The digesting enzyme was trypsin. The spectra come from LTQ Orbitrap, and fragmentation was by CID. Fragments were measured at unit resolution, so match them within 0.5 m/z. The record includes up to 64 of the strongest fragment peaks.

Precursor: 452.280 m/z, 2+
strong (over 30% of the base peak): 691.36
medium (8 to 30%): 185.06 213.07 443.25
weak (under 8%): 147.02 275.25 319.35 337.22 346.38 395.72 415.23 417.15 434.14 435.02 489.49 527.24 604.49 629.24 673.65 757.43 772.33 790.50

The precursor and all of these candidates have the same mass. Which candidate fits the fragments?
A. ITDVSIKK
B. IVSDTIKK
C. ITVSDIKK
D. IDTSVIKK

B
b and y ions matched in the spectrum: 6 for A, 12 for B, 6 for C and 7 for D.

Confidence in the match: 0.99
Fragment annotation: a2 (185.06); b2 (213.07); y2 (275.25); y6-H2O++ (337.22); y6++ (346.38); y7++ (395.72); b4 (415.23); prec-H2O++ (443.25); y4 (489.49); y5 (604.49); b6 (629.24); y6 (691.36); b7 (757.43); y7 (790.50)